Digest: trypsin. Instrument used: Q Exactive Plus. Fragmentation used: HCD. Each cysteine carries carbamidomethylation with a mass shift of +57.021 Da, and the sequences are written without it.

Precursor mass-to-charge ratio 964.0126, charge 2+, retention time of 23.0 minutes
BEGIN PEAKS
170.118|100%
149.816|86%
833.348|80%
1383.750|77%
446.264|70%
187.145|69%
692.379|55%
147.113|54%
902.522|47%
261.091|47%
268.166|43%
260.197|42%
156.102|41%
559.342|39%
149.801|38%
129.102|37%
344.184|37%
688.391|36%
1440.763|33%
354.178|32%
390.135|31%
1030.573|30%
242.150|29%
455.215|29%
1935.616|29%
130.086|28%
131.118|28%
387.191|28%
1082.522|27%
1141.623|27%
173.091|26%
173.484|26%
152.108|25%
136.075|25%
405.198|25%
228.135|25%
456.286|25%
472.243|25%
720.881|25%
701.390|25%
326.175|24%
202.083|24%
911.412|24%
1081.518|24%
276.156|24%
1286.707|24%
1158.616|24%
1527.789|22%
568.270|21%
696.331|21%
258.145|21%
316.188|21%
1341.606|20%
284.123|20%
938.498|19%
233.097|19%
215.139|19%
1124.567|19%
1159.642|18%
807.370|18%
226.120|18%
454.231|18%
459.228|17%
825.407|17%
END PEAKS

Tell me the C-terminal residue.
Lysine [K].

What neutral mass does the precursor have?
1926.011 Da; that is (m/z − 1.00728) times 2.

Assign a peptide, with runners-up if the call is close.
ATLNSGPGAQQK[hydroxyisobutyryl]EIGELK
Match confidence: strong, 90%

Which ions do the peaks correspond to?
y1-H2O	129.102
y1-NH3	130.086
y1	147.113
b2	173.091
int(PGA)	226.120
y2	260.197
b3-H2O	268.166
int(PGAQ)	354.178
y4	446.264
int(QK[hydroxyisobutyryl]E-H2O)	454.231
int(QK[hydroxyisobutyryl]E)	472.243
y5	559.342
y6	688.391
y12^2+	692.379
y13^2+	720.881
b16-H2O^2+	825.407
y7	902.522
y8	1030.573
y9-NH3	1141.623
y9	1158.616
y11	1286.707
y12	1383.750
y13	1440.763
y14	1527.789

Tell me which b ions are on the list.
b2.

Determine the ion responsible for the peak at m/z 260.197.
m/z: 260.197 | Ion: y2 | Description: the last 2 residues (LK), charge 1+

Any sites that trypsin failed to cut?
Missed sites: 0.